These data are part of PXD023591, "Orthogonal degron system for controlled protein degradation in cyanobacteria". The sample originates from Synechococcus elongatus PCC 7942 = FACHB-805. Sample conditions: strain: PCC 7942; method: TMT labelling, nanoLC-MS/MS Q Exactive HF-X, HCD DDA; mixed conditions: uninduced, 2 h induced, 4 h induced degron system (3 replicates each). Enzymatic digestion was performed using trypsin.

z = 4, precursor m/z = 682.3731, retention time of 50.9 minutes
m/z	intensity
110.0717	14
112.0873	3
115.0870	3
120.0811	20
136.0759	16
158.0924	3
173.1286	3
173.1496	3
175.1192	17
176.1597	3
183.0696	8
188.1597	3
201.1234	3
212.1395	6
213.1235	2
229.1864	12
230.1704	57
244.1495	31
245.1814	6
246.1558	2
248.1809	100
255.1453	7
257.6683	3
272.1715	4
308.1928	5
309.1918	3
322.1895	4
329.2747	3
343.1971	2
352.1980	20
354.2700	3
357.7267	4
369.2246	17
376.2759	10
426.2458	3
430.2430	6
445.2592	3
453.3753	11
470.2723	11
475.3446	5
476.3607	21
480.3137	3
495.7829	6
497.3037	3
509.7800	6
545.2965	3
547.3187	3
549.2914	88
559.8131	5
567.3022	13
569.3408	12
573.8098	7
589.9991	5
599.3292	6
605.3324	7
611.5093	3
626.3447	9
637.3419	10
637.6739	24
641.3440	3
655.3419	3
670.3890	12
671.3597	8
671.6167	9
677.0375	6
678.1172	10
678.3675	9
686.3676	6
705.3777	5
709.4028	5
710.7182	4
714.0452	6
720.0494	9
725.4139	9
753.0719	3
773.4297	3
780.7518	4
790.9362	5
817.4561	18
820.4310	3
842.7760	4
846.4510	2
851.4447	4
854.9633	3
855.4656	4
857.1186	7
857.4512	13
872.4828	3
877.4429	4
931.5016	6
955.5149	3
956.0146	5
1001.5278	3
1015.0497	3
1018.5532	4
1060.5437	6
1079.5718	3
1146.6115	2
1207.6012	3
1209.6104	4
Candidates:
- [+229.1629]-QREVFEQYK[+229.1629]ENFTVTPPR (confidence 99%)
Elemental formula: C118[13C]8H194N30[15N]2O35
Calculated mass: 2725.4593 Da
Explained intensity: 42%
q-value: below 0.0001
Protein match: Photosystem II extrinsic protein U (psbU, Q31M07)
Position in protein: 103-120
Neutral mass: 2725.463 Da
Explained peaks:
imm R-NH3: 112.0873
imm F: 120.0811
imm Y: 136.0759
y1-NH3: 158.0924
y1: 175.1192
cleaved tag: 230.1704
y2-NH3: 255.1453
b2++: 257.6683
y2: 272.1715
b3++: 322.1895
y3-NH3: 352.1980
y3: 369.2246
b5++: 445.2592
y4: 470.2723
b2-NH3: 497.3037
b6++: 509.7800
y5: 569.3408
b7++: 573.8098
b10+++: 599.3292
b3-NH3: 626.3447
b11+++: 637.3419
b8++: 655.3419
y6: 670.3890
p-NH3++++: 678.1172
p-NH3++++ iso1: 678.3675
b12+++: 686.3676
y10++: 709.4028
b13+++: 720.0494
b4-NH3: 725.4139
b14+++: 753.0719
y11++: 790.9362
y7: 817.4561
y12-NH3++: 846.4510
y12++: 854.9633
y12++ iso1: 855.4656
b5-NH3: 872.4828
y8: 931.5016
b11++: 955.5149
b11++ iso1: 956.0146
b6-NH3: 1001.5278
b6: 1018.5532
y9: 1060.5437
b13++: 1079.5718
b7: 1146.6115